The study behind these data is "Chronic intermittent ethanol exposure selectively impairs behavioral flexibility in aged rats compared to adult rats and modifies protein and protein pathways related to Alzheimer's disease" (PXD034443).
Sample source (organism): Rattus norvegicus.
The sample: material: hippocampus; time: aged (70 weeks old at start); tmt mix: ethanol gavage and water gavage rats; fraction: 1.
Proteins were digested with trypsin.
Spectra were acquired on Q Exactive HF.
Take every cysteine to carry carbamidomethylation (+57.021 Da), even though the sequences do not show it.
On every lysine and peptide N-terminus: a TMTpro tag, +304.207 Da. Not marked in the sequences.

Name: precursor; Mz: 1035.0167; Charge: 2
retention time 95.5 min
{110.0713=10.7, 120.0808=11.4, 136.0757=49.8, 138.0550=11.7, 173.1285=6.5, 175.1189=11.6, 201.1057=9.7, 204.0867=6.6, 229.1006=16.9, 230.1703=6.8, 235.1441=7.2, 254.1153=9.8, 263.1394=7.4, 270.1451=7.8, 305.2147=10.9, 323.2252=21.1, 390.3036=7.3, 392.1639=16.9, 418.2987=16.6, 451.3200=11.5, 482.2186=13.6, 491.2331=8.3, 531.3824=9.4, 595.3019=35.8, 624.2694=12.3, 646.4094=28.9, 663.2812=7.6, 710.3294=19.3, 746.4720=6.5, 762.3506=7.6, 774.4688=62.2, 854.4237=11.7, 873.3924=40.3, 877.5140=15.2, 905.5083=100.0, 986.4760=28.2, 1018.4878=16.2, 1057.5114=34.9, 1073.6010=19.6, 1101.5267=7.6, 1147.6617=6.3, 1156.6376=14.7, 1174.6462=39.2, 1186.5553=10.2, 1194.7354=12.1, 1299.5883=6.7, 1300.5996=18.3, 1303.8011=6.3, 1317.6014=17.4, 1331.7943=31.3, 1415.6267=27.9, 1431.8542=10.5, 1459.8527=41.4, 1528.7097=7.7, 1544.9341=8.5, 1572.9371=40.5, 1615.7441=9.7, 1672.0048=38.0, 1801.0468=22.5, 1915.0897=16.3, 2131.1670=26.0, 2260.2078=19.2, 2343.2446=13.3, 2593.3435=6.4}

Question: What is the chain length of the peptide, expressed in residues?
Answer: A total of 16 residues.

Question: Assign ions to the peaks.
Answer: 624.2694 (y(5)), 418.2987 (b(1)), 531.3824 (b(2)), 646.4094 (b(3)), 774.4688 (b(4)), 905.5083 (b(5)), 1073.6010 (b(7)), 1174.6462 (b(8)), 1156.6376 (b(8)-18), 390.3036 (a(1)), 746.4720 (a(4)), 877.5140 (a(5)), 270.1451 (internal PAT), 392.1639 (internal PMY), 491.2331 (internal PMYV), 663.2812 (internal PSSPMY), 136.0757 (imm Y), 305.2147 (whole tag)

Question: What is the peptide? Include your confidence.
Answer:
  ILDQMPATPSSPMYVD (very high, 99%)

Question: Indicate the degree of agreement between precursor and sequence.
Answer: Taking 1035.0164 as the calculated m/z, the error equals +0.3 ppm.

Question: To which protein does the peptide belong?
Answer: mitogen-activated protein kinase kinase (Map2k4, A0ABK0L269), residues 420 to 435.